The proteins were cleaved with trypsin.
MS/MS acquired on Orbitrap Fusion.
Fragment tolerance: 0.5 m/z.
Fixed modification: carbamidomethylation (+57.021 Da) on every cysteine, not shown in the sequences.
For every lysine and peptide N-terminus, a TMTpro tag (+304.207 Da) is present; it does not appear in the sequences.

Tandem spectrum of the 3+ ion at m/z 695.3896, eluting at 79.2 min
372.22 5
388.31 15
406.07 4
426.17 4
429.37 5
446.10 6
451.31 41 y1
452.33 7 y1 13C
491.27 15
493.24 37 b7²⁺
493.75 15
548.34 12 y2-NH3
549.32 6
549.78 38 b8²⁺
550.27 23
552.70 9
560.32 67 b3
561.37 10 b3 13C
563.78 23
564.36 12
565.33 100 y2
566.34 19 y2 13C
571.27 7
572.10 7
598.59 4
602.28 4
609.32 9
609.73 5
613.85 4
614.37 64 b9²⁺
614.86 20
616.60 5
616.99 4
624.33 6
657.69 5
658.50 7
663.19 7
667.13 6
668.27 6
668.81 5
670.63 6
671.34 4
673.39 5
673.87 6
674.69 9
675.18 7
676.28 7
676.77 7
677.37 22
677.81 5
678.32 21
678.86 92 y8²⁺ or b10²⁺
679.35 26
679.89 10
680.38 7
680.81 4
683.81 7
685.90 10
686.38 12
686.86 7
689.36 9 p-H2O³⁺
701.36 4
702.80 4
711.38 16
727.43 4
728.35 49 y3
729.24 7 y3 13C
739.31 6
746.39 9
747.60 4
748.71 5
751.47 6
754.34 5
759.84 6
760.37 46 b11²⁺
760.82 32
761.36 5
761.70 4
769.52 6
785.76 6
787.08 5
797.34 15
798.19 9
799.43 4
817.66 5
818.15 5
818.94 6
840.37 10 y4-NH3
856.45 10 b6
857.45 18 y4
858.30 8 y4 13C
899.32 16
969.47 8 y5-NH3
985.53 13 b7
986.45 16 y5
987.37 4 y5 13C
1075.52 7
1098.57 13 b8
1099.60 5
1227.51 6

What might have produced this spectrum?
AALPAQELEEYNK (firm)

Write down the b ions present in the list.
b3, b6, b7, b8, b9 and b11.

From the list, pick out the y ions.
y1, y2, y3, y4 and y5.

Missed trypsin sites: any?
Zero missed sites.